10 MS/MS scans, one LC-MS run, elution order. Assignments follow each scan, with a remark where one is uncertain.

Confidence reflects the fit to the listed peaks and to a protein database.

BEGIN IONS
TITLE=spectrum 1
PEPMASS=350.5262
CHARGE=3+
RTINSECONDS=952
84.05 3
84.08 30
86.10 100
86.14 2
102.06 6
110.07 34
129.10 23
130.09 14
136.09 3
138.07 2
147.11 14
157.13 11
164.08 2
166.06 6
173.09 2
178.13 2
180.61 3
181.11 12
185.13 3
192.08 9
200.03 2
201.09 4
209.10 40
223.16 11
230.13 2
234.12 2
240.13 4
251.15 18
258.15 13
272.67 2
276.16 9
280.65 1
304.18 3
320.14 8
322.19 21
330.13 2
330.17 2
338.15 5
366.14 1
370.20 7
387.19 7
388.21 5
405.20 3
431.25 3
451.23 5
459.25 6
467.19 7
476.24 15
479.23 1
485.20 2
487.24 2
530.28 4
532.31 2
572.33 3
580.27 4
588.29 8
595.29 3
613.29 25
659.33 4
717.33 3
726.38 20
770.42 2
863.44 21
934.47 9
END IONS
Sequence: LAHLHAEEK picked at isotope +2
How sure: 0.99
Calculated monoisotopic mass: 1046.5509 Da | Order taken from the database: none
What each peak is: immonium E-H2O at 84.05 | immonium K-NH3 at 84.08 | immonium L/I at 86.10 | immonium E at 102.06 | immonium H at 110.07 | y1-H2O at 129.10 | y1-NH3 at 130.09 | y1 at 147.11 | a2 at 157.13 | internal AE-CO at 173.09 | internal AH-CO at 181.11 | b2 at 185.13 | internal AE at 201.09 | internal AH at 209.10 | internal HL-CO at 223.16 | internal HL at 251.15 | y2-H2O at 258.15 | y2 at 276.16 | b3-H2O at 304.18 | internal HAE-H2O at 320.14 | b3 at 322.19 | internal AEE at 330.13 | internal HAE at 338.15 | y3-H2O at 387.19 | internal HLH at 388.21 | y3 at 405.20 | b8++ at 451.23 | internal AHLH at 459.25 | internal HAEE at 467.19 | y4 at 476.24 | b5 at 572.33 | y5-H2O at 595.29 | y5 at 613.29 | y6 at 726.38 | y7 at 863.44 | y8 at 934.47

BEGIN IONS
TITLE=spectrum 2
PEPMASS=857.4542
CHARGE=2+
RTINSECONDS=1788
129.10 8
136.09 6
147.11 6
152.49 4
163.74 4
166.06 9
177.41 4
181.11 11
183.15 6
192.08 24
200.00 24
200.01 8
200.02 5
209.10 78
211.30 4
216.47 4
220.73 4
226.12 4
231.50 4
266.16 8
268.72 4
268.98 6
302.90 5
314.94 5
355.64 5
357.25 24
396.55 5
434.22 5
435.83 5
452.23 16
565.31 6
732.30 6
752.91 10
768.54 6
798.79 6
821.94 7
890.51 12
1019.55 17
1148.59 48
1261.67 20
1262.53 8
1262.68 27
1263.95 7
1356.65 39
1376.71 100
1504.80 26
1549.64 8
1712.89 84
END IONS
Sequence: AHKDIEEVYRDPIK picked at isotope +1
How sure: 0.99
Calculated monoisotopic mass: 1711.8893 Da | Order taken from the database: A1-H2, V8-D11, P12-I13
What each peak is: y1-H2O at 129.10 | y1 at 147.11 | a2 at 181.11 | b2 at 209.10 | internal HK at 266.16 | y3 at 357.25 | b4-H2O at 434.22 | b4 at 452.23 | b5 at 565.31 | y12++ at 752.91 | y7 at 890.51 | y8 at 1019.55 | y9 at 1148.59 | y10 at 1261.67 | y10 isotope at 1262.68 | b11 at 1356.65 | y11 at 1376.71 | y12 at 1504.80 | parent at 1712.89

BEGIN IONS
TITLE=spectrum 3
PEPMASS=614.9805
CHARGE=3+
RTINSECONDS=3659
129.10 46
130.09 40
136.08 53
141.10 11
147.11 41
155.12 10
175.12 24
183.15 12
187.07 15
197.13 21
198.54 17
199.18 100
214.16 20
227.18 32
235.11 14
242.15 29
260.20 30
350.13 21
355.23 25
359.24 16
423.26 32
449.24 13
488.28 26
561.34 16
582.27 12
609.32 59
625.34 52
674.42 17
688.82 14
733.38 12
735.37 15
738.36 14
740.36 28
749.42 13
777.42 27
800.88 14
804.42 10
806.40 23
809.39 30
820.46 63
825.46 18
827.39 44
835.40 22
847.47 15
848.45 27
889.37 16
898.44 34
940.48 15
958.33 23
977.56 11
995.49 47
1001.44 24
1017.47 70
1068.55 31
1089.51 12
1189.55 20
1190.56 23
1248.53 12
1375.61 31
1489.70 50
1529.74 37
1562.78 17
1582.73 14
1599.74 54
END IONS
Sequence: ILQLGETAPASMGEYLK + a sodium ion in place of a proton (+21.982 Da) (site open)
How sure: 0.90
What each peak is: y1-H2O at 129.10 | y1-NH3 at 130.09 | immonium Y at 136.08 | y1 at 147.11 | internal GE at 187.07 | a2 at 199.18 | internal LQ-CO at 214.16 | b2 at 227.18 | internal LQ at 242.15 | y2 at 260.20 | internal GEY at 350.13 | b3 at 355.23 | y3 at 423.26 | y5 at 609.32 | y6 at 740.36 | a7 at 749.42 | b7 at 777.42 | y7-H2O at 809.39 | a8 at 820.46 | y7 at 827.39 | b8 at 848.45 | y8 at 898.44 | y9 at 995.49 | y13 at 1375.61 | y15-NH3 at 1599.74

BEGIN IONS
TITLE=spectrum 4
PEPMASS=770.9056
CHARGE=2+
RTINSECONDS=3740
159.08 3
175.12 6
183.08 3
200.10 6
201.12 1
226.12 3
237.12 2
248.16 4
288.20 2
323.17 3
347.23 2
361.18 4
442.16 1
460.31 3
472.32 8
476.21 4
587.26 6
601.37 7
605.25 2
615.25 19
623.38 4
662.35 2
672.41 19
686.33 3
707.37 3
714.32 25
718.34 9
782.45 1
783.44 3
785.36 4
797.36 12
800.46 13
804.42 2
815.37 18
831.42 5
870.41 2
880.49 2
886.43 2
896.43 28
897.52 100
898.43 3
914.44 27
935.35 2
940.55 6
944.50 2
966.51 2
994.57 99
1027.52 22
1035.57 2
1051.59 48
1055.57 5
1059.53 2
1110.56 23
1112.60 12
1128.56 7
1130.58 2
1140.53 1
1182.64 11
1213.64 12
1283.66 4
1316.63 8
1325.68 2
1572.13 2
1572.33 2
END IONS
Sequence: AQQTGN(deam)GIFYLVTK
How sure: 0.90
Calculated monoisotopic mass: 1539.7933 Da | Error: +2.2 ppm | Order taken from the database: A1-Q2, G7-F9, T13-K14
What each peak is: b2-NH3 at 183.08 | b2 at 200.10 | y2 at 248.16 | y3 at 347.23 | y4 at 460.31 | y5 at 623.38 | y12-H2O++ at 662.35 | y8 at 940.55 | y9 at 1055.57 | y10 at 1112.60 | y11 at 1213.64

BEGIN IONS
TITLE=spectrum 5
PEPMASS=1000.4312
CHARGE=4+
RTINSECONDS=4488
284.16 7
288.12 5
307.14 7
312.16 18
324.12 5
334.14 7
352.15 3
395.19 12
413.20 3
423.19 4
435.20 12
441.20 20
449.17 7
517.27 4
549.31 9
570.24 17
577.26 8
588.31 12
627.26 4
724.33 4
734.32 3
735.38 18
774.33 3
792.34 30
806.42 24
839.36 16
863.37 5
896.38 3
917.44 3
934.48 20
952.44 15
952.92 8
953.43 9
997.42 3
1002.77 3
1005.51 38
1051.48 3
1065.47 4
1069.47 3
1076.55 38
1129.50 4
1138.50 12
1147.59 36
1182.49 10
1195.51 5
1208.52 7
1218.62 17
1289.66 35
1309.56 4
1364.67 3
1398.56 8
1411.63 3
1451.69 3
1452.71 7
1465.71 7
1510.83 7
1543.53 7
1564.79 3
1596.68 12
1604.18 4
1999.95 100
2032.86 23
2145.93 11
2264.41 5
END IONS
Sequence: ADFDKFDIDDTDKTFEELENQSEANSAEPDVEEGF picked at isotope +2
How sure: 0.70
Close rivals: ADFDKFDIDDTDKTFEELEN(deam)QSEANSAEPDVEEGF picked at isotope +1 - 0.15
The extra dalton could be deamidation or an isotope peak.
What each peak is for the first candidate: b3 at 334.14 | y3 at 352.15 | b4 at 449.17 | b5 at 577.26 | b6 at 724.33 | y7-H2O at 774.33 | y7 at 792.34 | b7 at 839.36 | b8 at 952.44 | b10 at 1182.49 | b12 at 1398.56 | b17 at 2032.86 | b18 at 2145.93

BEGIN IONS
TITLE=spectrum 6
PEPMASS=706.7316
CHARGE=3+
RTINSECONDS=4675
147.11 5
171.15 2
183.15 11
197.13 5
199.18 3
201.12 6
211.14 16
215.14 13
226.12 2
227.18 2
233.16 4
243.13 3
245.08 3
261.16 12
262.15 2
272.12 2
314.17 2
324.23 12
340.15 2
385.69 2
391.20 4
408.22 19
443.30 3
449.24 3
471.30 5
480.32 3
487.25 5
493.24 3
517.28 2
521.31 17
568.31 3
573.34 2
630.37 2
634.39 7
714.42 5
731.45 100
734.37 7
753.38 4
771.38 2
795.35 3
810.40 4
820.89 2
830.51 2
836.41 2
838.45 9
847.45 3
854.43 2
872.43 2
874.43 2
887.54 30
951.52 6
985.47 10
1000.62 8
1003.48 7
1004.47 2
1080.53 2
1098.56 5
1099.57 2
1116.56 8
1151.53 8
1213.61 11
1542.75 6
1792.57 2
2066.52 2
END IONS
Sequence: ELDEGKVTMLLGVPLLFNK picked at isotope +2
How sure: 0.99
Calculated monoisotopic mass: 2115.1650 Da | Order taken from the database: E1-L2, D3-V7
What each peak is: y1 at 147.11 | internal PL-CO at 183.15 | internal VP at 197.13 | internal LL-CO at 199.18 | internal VT at 201.12 | internal PL at 211.14 | a2 at 215.14 | internal LL at 227.18 | b2 at 243.13 | internal DE at 245.08 | y2 at 261.16 | internal PLL at 324.23 | b3-H2O at 340.15 | y3-NH3 at 391.20 | y3 at 408.22 | internal PLLF at 471.30 | b9-H2O++ at 493.24 | y4 at 521.31 | y5 at 634.39 | y6-NH3 at 714.42 | y6 at 731.45 | b7-H2O at 753.38 | b7 at 771.38 | y7 at 830.51 | b8-H2O at 854.43 | b8 at 872.43 | y8 at 887.54 | b9-H2O at 985.47 | y9 at 1000.62 | b9 at 1003.48 | b10-H2O at 1098.56 | b10 at 1116.56

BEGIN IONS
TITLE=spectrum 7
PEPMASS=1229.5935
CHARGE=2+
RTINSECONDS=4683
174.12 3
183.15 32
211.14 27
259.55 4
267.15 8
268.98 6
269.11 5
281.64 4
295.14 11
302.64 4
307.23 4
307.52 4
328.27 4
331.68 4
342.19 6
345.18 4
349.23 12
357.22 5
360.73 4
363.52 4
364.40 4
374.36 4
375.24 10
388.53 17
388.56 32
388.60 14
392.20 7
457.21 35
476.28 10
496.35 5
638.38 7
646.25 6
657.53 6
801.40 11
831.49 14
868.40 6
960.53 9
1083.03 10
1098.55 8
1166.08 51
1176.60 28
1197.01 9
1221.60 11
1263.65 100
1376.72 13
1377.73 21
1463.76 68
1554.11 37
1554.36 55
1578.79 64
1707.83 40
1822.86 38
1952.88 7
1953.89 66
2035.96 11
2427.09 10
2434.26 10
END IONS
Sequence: FFPIMDEN(deam)SLSSEELELTTVR
How sure: 0.99
Calculated monoisotopic mass: 2457.1621 Da | Error: +4.2 ppm | Order taken from the database: S12-E14, L15-L17, T19-R21
What each peak is: internal PI-CO at 183.15 | internal PI at 211.14 | a2 at 267.15 | b2 at 295.14 | internal PIM at 342.19 | y3 at 375.24 | b3 at 392.20 | internal PIMD at 457.21 | y4 at 476.28 | y7 at 831.49 | y10 at 1176.60 | y11 at 1263.65 | y12 at 1376.72 | y12 isotope at 1377.73 | y13 at 1463.76 | y14 at 1578.79 | y15 at 1707.83 | y16 at 1822.86 | y17 at 1953.89

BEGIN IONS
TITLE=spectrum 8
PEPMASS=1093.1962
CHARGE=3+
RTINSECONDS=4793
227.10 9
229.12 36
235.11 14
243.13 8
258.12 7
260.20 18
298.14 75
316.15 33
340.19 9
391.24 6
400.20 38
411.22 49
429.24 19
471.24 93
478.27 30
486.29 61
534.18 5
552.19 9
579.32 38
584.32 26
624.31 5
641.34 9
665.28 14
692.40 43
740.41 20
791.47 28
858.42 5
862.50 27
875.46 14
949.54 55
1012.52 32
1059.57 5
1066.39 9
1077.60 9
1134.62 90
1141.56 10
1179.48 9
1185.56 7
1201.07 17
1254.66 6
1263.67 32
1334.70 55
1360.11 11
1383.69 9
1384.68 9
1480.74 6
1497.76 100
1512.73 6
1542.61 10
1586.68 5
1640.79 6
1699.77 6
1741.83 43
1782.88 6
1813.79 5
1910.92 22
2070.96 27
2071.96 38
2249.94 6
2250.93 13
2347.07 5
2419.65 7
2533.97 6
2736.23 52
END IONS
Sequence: DISLLNGYSEIC(cam)GITQEELEHNFQPEIK picked at isotope +1
How sure: 0.60
Close rivals: DISLLN(deam)GYSEIC(cam)GITQEELEHNFQPEIK - 0.40
The extra dalton could be deamidation or an isotope peak.
What each peak is for the first candidate: b2 at 229.12 | y2 at 260.20 | b3-H2O at 298.14 | b3 at 316.15 | internal PEI at 340.19 | b4-H2O at 411.22 | b4 at 429.24 | y4 at 486.29 | y7 at 875.46 | y8 at 1012.52 | y9 at 1141.56 | y20++ at 1201.07 | y10 at 1254.66 | y11 at 1383.69 | y11 isotope at 1384.68 | y12 at 1512.73 | y13 at 1640.79 | y14 at 1741.83 | y17 at 2071.96

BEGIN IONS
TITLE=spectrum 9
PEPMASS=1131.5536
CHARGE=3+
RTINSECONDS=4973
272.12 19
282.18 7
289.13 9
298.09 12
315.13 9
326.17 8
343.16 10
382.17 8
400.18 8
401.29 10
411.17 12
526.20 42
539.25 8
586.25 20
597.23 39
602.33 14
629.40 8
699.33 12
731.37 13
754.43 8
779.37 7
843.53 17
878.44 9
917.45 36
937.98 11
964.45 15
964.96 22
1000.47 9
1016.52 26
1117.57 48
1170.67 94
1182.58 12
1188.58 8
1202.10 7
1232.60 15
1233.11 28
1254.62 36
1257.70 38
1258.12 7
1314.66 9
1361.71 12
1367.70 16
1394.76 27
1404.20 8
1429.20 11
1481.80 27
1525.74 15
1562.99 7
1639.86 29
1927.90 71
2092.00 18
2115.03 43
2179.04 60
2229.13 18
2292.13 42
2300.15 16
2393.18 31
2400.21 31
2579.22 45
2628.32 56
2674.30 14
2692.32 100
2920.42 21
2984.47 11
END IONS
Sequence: AAEAGADILDTAISSMSM(ox)GTSHSPTETIVEILR picked at isotope +2
How sure: 0.65
Close rivals: AAEAGADILDTAISSM(ox)SMGTSHSPTETIVEILR picked at isotope +2 - 0.30
Positional isomers that this scan does not fully resolve.
What each peak is for the first candidate: b3 at 272.12 | internal AGAD at 315.13 | b4 at 343.16 | b5-H2O at 382.17 | b5 at 400.18 | y3 at 401.29 | b7 at 586.25 | y5 at 629.40 | b8 at 699.33 | y7 at 843.53 | y10 at 1170.67 | y23++ at 1232.60 | y23++ isotope at 1233.11 | y11 at 1257.70 | y12 at 1394.76 | y13 at 1481.80 | y15 at 1639.86 | y19 at 2092.00 | y20-CH4SO at 2115.03 | y20 at 2179.04 | y21 at 2292.13 | y23-CH4SO at 2400.21 | y24 at 2579.22 | y25-CH4SO at 2628.32 | y25-H2O at 2674.30 | y25 at 2692.32 | y27 at 2920.42

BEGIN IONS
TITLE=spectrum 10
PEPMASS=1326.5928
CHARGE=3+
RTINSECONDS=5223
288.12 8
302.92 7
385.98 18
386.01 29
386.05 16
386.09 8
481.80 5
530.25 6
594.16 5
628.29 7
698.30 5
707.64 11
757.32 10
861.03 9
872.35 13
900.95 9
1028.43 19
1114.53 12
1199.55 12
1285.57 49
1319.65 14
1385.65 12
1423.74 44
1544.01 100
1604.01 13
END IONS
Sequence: ASELEGEFADLNGWEAENQVEQMLSGLGVDESNHDR picked at isotope +2
How sure: 0.40
Close rivals: ASELEGEFADLN(deam)GWEAENQVEQMLSGLGVDESNHDR picked at isotope +1 - 0.15
The extra dalton could be deamidation or an isotope peak.
What each peak is for the first candidate: b3 at 288.12 | b5 at 530.25 | y5 at 628.29 | b7-H2O at 698.30 | y6 at 757.32 | y7 at 872.35 | y9 at 1028.43 | y12 at 1285.57

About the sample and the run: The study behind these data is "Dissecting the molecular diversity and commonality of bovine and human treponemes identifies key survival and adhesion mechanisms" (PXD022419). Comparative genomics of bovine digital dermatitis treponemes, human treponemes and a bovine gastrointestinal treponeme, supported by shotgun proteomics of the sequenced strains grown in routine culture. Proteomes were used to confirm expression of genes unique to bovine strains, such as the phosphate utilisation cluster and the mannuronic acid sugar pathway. Experimental condition: organism: Treponema phagedenis; material: cell pellet. Peptides were produced with trypsin as the protease. Measured on Q Exactive.